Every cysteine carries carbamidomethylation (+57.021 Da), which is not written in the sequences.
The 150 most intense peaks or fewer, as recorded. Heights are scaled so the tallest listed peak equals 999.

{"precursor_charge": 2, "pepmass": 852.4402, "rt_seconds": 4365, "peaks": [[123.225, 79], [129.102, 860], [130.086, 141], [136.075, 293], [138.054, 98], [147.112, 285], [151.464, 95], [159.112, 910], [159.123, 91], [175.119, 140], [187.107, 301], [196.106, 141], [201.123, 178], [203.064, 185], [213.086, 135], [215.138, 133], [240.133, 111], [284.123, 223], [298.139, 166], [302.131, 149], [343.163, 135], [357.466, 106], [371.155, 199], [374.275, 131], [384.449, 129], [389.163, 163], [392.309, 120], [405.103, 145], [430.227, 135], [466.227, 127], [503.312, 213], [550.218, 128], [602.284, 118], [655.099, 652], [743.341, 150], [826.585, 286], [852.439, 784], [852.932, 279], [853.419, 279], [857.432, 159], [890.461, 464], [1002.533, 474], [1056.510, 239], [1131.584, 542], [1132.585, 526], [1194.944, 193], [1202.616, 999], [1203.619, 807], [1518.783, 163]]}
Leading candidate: SVDSLAEIEEQEKVK (prob. 99%)
Theoretical neutral mass: 1702.8625 Da
Share of listed intensity explained: 54%
Backbone bonds with an ion: 9 of 14
Ions assigned: 129.102: y1-H2O, 130.086: y1-NH3, 147.112: y1, 159.112: a2, 187.107: b2, 201.123: internal SL, 203.064: internal DS, 284.123: b3-H2O, 302.131: b3, 371.155: b4-H2O, 374.275: y3, 389.163: b4, 503.312: y4, 1002.533: y8, 1131.584: y9, 1132.585: y9 isotope, 1202.616: y10, 1203.619: y10 isotope

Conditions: The biological source of the sample is Mytilus edulis. Digestion protease: trypsin. Measurements were performed with Q Exactive as the instrument.